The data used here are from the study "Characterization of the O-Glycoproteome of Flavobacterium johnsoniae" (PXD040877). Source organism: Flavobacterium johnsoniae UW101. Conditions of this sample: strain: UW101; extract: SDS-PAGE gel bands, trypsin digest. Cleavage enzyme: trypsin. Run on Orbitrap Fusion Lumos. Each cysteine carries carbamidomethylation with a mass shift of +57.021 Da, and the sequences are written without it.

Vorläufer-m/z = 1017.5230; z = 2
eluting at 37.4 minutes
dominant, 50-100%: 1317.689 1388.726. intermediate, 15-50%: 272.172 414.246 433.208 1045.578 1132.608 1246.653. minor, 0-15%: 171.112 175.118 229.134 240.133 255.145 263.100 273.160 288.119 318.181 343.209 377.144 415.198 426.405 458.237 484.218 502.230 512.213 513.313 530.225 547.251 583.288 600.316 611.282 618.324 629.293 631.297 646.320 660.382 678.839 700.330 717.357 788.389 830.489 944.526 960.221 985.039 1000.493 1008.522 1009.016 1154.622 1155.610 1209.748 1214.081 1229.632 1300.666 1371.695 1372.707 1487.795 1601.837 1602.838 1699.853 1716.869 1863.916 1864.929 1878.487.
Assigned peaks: 171.112 (b1), 175.118 (y1), 240.133 (internal-AAP), 255.145 (y2-NH3), 263.100 (internal-FD), 272.172 (y2), 318.181 (b2), 343.209 (y3), 377.144 (internal-FDN), 414.246 (y4), 415.198 (b3-H2O), 433.208 (b3), 513.313 (y5), 530.225 (b4-NH3), 547.251 (b4), 618.324 (a5), 629.293 (b5-NH3), 631.297 (b12++), 646.320 (b5), 660.382 (y6), 700.330 (b6-NH3), 717.357 (b6), 788.389 (b7), 830.489 (y8), 944.526 (y9), 1008.522 (prec-H2O++), 1009.016 (prec-NH3++), 1045.578 (y10), 1132.608 (y11), 1229.632 (y12-NH3), 1246.653 (y12), 1300.666 (y13-NH3), 1317.689 (y13), 1371.695 (y14-NH3), 1372.707 (y14-NH3 isotope), 1388.726 (y14), 1487.795 (y15), 1601.837 (y16), 1602.838 (y16 isotope), 1699.853 (y17-NH3), 1716.869 (y17)
What it could be:
  [Acetyl]-KFDNVAANSTNGLFVAAPR	highly likely, 85%
  other	less likely, 15%
Elemental formula: C90H140N26O28; Mass error: -0.8 ppm; Matched intensity: 87%; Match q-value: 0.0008; Precursor neutral mass: 2033.031 Da; Residues the ladder does not order: none